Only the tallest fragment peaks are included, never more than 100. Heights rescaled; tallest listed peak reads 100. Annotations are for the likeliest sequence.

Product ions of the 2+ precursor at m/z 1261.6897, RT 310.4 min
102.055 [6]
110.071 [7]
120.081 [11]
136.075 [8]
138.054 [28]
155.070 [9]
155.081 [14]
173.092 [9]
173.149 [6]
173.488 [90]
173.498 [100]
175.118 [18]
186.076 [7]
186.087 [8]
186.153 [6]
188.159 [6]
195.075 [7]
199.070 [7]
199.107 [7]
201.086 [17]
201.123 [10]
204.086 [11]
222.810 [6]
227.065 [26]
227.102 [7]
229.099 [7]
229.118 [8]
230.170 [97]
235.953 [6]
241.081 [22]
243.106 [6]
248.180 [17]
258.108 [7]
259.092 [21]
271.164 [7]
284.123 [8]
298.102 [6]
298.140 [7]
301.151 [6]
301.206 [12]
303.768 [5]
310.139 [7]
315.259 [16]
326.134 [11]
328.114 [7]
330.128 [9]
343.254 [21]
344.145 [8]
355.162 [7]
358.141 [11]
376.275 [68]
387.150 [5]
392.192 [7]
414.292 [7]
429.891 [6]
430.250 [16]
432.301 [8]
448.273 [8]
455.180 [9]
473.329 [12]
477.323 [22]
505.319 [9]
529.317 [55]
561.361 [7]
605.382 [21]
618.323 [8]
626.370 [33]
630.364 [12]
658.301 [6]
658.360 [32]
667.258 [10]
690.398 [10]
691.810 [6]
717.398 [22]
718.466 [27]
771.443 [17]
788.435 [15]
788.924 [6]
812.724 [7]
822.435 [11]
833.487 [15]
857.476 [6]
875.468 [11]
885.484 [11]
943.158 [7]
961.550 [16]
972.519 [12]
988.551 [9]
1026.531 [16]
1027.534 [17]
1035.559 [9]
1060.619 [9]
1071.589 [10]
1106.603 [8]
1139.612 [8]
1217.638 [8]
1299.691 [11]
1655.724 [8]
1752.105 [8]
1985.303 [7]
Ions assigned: cleaved tag = 230.170; y1 = 376.275; b3 = 529.317; b4 = 658.360; y4 = 718.466; y2 = 477.323; y10-H2O++ = 717.398; y3 = 605.382; b1 = 343.254; b5 = 771.443; a1 = 315.259; y6 = 961.550; y5 = 833.487; b7 = 972.519; a4 = 630.364; b6 = 885.484; b10 = 1299.691; b8 = 1071.589; y7 = 1060.619; imm(Y) = 136.075; b2 = 414.292; int. NSV = 301.151; imm(E) = 102.055
Plausible peptides:
#1 [+229.1629]-LADEINSVIDYVQDIQTK[+229.1629] (0.99)
Mods: a TMT 6/10/11-plex tag on the N-terminus and a TMT 6/10/11-plex tag on K18; Molecular formula: C106[13C]8H186N24[15N]2O37; Calculated mass: 2521.3681 Da; Precursor mass error: -1.3 ppm; Observed mass: 2521.365 Da

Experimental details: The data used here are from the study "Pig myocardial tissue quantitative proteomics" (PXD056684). This sample is of Sus scrofa domesticus origin. The study asks how low cumulative doses of doxorubicin affect the myocardium of pigs with pre-existing left ventricular pressure overload from aortic banding. Sixteen pigs were split into control, doxorubicin, banding and banding plus doxorubicin groups, and the heart tissue was analysed by TMT10plex quantitative proteomics, with groups mixed within each multiplex run. The sample: strain: Large White; material: myocardial tissue. Enzymatic digestion was performed using trypsin. These are HCD spectra acquired on Orbitrap Fusion.